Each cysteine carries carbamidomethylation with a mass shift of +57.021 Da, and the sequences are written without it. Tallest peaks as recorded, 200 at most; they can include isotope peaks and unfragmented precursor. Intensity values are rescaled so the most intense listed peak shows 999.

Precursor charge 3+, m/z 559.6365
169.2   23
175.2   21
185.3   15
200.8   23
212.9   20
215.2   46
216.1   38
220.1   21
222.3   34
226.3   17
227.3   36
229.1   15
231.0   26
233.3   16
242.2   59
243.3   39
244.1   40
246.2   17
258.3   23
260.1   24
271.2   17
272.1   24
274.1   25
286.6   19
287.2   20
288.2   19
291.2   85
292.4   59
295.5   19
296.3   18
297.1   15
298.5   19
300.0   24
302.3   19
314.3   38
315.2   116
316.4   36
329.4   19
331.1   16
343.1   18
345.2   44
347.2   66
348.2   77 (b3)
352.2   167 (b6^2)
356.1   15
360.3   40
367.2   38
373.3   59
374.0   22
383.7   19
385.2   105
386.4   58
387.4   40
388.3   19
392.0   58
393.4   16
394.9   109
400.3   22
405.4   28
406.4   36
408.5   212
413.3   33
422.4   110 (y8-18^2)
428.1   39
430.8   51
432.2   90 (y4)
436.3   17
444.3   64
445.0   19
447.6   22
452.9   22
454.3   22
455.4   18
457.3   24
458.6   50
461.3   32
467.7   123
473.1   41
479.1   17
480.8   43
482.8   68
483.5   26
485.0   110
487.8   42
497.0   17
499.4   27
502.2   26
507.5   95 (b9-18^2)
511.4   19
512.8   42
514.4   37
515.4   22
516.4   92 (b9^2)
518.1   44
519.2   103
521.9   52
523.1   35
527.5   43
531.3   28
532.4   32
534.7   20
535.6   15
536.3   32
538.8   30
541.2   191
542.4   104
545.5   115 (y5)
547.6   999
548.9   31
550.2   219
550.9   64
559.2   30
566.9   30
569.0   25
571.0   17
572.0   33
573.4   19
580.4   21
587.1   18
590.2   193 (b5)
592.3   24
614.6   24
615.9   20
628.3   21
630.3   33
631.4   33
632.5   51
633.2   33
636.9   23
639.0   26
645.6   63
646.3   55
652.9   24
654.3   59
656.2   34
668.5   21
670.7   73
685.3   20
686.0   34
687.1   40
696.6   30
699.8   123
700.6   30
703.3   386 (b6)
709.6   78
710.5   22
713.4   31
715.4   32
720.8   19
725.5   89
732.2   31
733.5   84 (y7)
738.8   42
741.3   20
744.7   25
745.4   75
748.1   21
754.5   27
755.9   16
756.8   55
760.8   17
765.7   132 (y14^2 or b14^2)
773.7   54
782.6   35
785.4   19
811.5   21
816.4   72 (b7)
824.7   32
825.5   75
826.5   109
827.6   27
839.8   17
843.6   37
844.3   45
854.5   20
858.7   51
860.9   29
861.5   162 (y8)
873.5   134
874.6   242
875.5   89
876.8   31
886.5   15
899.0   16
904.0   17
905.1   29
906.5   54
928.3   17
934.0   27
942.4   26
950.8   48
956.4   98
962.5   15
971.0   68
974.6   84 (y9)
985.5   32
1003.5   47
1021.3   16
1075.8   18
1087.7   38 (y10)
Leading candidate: M[+15.9949]ISNQILQSTIDGLK (prob. 99%)
Matched intensity: 18% | Bond coverage: 8 of 14 | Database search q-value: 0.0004 | Protein: Carbohydrate diacid regulator (cdaR, A0A136WBU8) | Residues: 1-15 | Species: Anaerotignum neopropionicum | Stretches of unproven order: M1-S3, N4-Q5, D12-K15

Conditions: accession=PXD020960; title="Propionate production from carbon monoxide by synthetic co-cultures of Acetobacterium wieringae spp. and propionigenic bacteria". The study's record names Acetobacterium wieringae and Anaerotignum neopropionicum DSM 3847. Conditions of this sample: strain: Acetobacterium wieringae strain JM + Anaerotignum neopropionicum DSM 3847; material: cell pellet; treatment: carbon monoxide with 20 mM acetate; medium: basal medium with 1 mM formate, 0.1 g/L yeast extract, 20 mM acetate, CO/N2/CO2 (50:30:20) headspace; time: day 15; extract: SDS lysate, in-gel trypsin digest; fraction: gel slice 2. Cleavage enzyme: trypsin. MS/MS on LTQ Orbitrap, fragmentation by CID. Low-resolution MS/MS; allow 0.5 m/z on fragment masses.